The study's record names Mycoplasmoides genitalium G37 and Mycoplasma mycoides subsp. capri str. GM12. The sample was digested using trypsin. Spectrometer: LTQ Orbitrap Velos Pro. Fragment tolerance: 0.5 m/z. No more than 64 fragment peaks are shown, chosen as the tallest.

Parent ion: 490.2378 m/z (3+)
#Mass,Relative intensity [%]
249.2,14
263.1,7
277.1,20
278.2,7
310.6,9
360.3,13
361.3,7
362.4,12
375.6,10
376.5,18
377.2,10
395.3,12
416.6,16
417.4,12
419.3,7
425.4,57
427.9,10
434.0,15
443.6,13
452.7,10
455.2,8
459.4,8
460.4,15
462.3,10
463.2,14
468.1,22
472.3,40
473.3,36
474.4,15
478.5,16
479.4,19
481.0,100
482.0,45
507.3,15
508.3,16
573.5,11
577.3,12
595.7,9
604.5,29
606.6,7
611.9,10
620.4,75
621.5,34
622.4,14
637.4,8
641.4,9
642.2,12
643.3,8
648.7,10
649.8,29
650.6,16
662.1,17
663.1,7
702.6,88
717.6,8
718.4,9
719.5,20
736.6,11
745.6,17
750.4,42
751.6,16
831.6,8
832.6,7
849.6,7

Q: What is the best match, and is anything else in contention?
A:
  DKDYDLVLNDMK (confidence 99%)

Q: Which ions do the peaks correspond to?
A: y(4) (507.3), y(5) (620.4), y(6) (719.5), y(6)++ (360.3), b(5) (637.4), b(6) (750.4), b(7) (849.6), b(7)++ (425.4), b(11)++ (662.1), y(5) isotope (621.5), b(6) isotope (751.6)

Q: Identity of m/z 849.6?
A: m/z 849.6: b(7), the first 7 residues (DKDYDLV), charge 1+.

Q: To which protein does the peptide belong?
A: Deoxyribose-phosphate aldolase (deoC, Q6MSE7, Mycoplasma mycoides), residues 101 to 112.

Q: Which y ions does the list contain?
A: y4, y5 and y6.